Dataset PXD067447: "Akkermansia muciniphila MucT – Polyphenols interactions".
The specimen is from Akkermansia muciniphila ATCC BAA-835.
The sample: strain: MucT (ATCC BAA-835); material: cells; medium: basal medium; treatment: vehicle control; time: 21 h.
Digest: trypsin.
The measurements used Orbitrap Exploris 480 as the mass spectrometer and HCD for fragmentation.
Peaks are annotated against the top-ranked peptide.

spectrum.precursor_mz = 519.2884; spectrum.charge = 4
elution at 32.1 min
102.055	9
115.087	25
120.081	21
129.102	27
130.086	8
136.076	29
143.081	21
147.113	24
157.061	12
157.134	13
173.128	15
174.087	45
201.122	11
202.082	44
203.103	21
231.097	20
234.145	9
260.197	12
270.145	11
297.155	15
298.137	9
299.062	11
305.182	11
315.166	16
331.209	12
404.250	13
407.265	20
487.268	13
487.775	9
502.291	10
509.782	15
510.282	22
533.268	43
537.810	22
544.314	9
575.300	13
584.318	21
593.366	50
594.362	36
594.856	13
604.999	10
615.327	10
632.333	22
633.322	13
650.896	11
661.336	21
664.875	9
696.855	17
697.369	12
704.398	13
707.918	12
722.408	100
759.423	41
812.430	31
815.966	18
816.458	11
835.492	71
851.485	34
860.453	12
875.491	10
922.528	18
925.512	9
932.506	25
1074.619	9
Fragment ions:
147.113,y1 +K
234.145,y2 +S
305.182,y3 +A
404.250,y4 +V
875.491,y8
502.291,y9++ +K
1074.619,y10 +A
537.810,y10++
594.362,y11++ +L
650.896,y12++ +L
707.918,y13++ +N
759.423,y14++ +C
815.966,y15++ +L
544.314,y15+++
851.485,y16++ +A
143.081,b2 +AA
129.102,y1-H2O
130.086,y1-NH3
115.087,a2
102.055,immonium E
Call: AATEALCNLLAKEDKVVASK
Estimated confidence: 99%
Alternative assignments: -
Mods: none; Error: +5.1 ppm; Share of listed intensity explained: 28%; From protein: YlbF family regulator (Amuc_1588, B2ULM1); Location: 12-31; Stretches of unproven order: T3-E4, E13-V16